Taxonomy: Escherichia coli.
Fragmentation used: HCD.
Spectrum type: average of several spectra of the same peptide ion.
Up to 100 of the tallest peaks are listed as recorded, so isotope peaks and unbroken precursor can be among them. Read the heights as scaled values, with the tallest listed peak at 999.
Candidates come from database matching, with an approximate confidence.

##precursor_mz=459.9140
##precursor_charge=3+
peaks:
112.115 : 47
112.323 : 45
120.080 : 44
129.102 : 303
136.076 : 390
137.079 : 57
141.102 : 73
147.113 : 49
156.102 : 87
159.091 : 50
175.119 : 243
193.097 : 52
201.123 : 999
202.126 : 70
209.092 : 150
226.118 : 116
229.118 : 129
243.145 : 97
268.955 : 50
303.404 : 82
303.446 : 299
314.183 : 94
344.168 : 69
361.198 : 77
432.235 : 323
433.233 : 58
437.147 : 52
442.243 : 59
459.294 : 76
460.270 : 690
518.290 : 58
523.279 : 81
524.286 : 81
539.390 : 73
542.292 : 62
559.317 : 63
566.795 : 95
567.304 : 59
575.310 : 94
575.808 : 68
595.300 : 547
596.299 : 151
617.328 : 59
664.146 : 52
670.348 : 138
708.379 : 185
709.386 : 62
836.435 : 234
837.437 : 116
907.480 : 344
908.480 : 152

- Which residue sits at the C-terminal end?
  R, that is, arginine.

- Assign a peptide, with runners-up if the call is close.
  DINKAQIYAWR
Estimated confidence: 99%
Alternative assignments: none found

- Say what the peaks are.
  y1 175.12, y2 361.20, y3 432.24, y4 595.30, y5 708.38, y6 836.44, y7 907.48, y8^2 518.29, y9^2 575.31, b2 229.12, b5 542.29, b6 670.35, y2-NH3 344.17, y9-NH3^2 566.80, a2 201.12, int. NK 243.15, int. NKA 314.18, int. NKAQ 442.24, Imm-Y 136.08, Imm-W 159.09, Imm-Y M+1 137.08, a2 M+1 202.13, y3 M+1 433.23, y9-NH3^2 M+1 567.30, y9^2 M+1 575.81, y4 M+1 596.30, y5 M+1 709.39, y6 M+1 837.44, y7 M+1 908.48

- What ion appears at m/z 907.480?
  The ion at m/z 907.480 is y7, corresponding to the last 7 residues (AQIYAWR), charge 1+.